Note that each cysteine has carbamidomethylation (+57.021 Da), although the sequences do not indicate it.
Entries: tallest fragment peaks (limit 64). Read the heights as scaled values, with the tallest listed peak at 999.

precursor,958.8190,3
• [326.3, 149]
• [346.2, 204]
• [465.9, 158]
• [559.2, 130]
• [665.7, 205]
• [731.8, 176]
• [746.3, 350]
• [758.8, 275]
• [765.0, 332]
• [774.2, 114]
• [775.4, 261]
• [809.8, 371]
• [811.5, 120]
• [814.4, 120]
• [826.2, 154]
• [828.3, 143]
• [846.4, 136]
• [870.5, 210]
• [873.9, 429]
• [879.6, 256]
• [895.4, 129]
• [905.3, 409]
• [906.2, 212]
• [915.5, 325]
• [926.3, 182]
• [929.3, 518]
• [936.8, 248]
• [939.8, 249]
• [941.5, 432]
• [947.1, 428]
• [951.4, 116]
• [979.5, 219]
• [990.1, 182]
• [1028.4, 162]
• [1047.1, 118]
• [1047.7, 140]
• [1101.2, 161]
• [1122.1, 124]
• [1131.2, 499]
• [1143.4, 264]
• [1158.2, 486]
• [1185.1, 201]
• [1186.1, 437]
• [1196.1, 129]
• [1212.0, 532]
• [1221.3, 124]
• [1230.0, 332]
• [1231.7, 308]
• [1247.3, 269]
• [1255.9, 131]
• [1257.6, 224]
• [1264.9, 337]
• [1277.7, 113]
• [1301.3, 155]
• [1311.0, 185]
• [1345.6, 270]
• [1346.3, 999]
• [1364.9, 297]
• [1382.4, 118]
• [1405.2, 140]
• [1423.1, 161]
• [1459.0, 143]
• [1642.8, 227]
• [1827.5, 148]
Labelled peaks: 346.2 [y3 +AQK], 929.3 [y9], 765.0 [y15++], 814.4 [y16++ +V], 1028.4 [y20++], 1143.4 [y22++ +TE], 1257.6 [y24++ +DL], 1247.3 [b12], 1346.3 [b13 +V], 746.3 [b15++ +SG], 1230.0 [b24++], 1264.9 [b25++ +A], 1364.9 [b27++ +AQ], 1255.9 [b25-H2O++]
Candidates:
* MATGDLTEDISLVSGNDLLGNDLLAAQK (strong, 90%)
Mods: none; Molecular formula: C121H204N32O46S; Theoretical neutral mass: 2873.4328 Da; Bond coverage: 10 of 27; Neutral mass: 2873.435 Da; Order not fixed by the main ion series: M1-G4, D5-L6, T7-E8, D9-L12, S14-G15, N16-L19, G20-L24, A26-Q27

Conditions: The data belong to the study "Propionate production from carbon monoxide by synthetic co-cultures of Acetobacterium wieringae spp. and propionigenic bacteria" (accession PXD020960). Organisms in this study: Acetobacterium wieringae and Anaerotignum neopropionicum DSM 3847. Sample details: strain: Acetobacterium wieringae strain JM + Anaerotignum neopropionicum DSM 3847; material: cell pellet; treatment: carbon monoxide with 20 mM acetate; medium: basal medium with 1 mM formate, 0.1 g/L yeast extract, 20 mM acetate, CO/N2/CO2 (50:30:20) headspace; time: day 4; extract: SDS lysate, in-gel trypsin digest; fraction: gel slice 1. Proteins were cut into peptides with trypsin. The measurements used LTQ Orbitrap as the mass spectrometer and CID for fragmentation. The fragment scans are low resolution (about ±0.5 m/z).